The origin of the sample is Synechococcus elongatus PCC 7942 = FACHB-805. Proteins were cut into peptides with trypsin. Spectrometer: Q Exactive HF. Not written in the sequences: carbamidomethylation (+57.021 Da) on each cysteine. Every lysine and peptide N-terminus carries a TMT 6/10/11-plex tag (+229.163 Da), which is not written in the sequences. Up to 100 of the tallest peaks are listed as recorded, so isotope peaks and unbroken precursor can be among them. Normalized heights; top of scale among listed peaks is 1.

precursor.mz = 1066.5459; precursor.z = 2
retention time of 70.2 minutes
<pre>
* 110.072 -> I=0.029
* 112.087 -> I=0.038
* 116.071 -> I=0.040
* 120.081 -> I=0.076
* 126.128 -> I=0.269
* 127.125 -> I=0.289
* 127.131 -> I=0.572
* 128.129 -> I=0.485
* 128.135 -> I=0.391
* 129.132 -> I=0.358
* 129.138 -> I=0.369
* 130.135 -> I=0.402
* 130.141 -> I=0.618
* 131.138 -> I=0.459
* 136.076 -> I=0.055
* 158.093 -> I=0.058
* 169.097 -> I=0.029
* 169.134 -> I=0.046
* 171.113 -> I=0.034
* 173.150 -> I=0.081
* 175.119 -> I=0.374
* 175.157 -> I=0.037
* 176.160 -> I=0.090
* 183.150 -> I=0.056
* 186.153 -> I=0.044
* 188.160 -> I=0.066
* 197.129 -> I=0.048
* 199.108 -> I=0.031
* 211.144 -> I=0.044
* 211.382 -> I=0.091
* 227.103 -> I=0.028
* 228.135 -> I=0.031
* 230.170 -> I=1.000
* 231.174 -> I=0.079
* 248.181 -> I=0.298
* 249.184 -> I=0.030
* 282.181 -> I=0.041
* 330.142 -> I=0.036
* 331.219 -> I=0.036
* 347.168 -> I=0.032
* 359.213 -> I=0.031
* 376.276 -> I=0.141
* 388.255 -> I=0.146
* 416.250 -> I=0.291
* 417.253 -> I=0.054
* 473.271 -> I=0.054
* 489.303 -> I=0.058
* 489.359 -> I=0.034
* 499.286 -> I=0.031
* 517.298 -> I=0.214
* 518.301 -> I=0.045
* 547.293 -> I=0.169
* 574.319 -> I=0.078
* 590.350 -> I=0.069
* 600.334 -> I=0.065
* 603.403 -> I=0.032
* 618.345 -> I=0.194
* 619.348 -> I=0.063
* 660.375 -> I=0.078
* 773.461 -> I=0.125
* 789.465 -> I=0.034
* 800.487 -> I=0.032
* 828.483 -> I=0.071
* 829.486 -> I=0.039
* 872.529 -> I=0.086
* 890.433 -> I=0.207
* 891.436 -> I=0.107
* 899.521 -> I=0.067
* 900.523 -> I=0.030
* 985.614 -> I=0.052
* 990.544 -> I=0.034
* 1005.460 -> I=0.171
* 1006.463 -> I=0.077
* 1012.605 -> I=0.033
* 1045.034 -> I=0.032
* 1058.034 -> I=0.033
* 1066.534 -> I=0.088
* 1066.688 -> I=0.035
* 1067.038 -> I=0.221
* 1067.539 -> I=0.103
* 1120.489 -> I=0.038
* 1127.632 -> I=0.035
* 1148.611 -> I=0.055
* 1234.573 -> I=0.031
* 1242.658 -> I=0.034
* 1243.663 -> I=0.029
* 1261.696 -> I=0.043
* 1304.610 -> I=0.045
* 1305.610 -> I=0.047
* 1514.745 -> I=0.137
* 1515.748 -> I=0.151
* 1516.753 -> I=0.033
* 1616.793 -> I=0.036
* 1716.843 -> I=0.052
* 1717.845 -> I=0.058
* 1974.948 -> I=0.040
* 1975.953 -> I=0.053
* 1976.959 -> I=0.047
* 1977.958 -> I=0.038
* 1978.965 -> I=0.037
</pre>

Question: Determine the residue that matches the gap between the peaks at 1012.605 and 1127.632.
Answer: With a residue mass of 115.027, aspartate (D) matches the gap of 115.027.

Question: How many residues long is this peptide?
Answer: Number of residues: 17.

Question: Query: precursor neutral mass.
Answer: 2131.077 Da. Working: subtract the proton mass 1.00728 from the m/z, then multiply by 2.

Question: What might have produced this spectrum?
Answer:
#1 WTTPIALDDNSQTLGDR (very high)

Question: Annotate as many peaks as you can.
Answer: 175.119 = y1, 347.168 = y3, 890.433 = y8, 1005.460 = y9, 1120.489 = y10, 1304.610 = y12, 1514.745 = y14, 1716.843 = y16, 416.250 = b1, 517.298 = b2, 618.345 = b3, 828.483 = b5, 899.521 = b6, 1012.605 = b7, 1127.632 = b8, 1242.658 = b9, 158.093 = y1-NH3, 330.142 = y3-NH3, 499.286 = b2-H2O, 600.334 = b3-H2O, 388.255 = a1, 489.303 = a2, 590.350 = a3, 800.487 = a5, 1058.034 = precursor-NH3^2, 282.181 = int(PIA), 112.087 = imm. R-NH3, 230.170 = whole tag, 126.128 = tag reporter, 127.125 = tag reporter, 127.131 = tag reporter, 128.129 = tag reporter, 128.135 = tag reporter, 129.132 = tag reporter, 129.138 = tag reporter, 130.135 = tag reporter, 130.141 = tag reporter, 131.138 = tag reporter, 231.174 = whole tag M+1, 417.253 = b1 M+1, 518.301 = b2 M+1, 619.348 = b3 M+1, 829.486 = b5 M+1, 891.436 = y8 M+1, 900.523 = b6 M+1, 1006.463 = y9 M+1, 1243.663 = b9 M+1, 1305.610 = y12 M+1, 1515.748 = y14 M+1, 1516.753 = y14 M+2, 1717.845 = y16 M+1

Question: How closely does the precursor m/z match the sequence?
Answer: With a calculated m/z of 1066.5447, the error comes to +1.1 ppm.

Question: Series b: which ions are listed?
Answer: b1, b2, b3, b5, b6, b7, b8 and b9.

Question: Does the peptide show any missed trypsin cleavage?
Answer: There are none.

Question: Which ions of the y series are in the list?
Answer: y1, y3, y8, y9, y10, y12, y14 and y16.